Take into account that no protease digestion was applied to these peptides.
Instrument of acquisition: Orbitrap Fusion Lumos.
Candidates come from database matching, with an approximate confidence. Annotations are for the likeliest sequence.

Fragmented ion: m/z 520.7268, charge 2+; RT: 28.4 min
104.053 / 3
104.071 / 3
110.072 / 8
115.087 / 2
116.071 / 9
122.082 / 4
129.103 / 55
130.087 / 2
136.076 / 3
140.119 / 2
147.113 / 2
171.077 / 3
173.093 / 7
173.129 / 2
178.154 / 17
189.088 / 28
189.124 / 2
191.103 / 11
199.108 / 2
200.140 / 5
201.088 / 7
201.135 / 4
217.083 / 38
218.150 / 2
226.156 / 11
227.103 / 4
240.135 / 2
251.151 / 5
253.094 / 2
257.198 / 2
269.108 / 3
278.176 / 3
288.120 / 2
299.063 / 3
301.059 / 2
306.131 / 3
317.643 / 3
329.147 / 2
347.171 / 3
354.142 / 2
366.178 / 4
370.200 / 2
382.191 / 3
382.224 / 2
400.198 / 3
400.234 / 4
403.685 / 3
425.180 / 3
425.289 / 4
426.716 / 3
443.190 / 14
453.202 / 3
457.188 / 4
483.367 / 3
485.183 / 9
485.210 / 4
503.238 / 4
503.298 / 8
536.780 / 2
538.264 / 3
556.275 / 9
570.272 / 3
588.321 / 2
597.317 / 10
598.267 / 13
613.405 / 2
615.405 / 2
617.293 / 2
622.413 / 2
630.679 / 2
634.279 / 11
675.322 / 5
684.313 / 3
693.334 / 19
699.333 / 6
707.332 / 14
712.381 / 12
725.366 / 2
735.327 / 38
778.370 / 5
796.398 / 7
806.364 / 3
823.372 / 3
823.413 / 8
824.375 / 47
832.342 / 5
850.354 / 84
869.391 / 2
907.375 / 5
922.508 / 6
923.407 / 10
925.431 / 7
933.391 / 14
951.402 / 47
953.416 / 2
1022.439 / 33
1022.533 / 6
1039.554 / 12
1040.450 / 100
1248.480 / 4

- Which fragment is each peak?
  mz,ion
104.05,M immonium
110.07,H immonium
173.09,y2-H2O
189.09,a2
191.10,y2
217.08,b2
251.15,int(HL)
253.09,int(HD)
269.11,int(MH)
288.12,y3-H2O
306.13,y3
347.17,y6++
354.14,int(HDT)
366.18,int(LHD)
382.19,int(MHL)
403.69,y7-H2O++
425.18,y4-H2O
443.19,y4
457.19,a4
485.18,b4
503.24,int(HLHD)
538.26,y5-H2O
556.28,y5
570.27,a5
598.27,b5
675.32,y6-H2O
693.33,y6
707.33,a6
735.33,b6
806.36,y7-H2O
824.38,y7
832.34,b7-H2O
850.35,b7
923.41,a8
933.39,b8-H2O
951.40,b8
953.42,y8
1040.45,p

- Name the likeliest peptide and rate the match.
  SEMHLHDTA (0.99)

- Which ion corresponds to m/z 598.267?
  m/z 598.267: b5, the first 5 residues (SEMHL), charge 1+.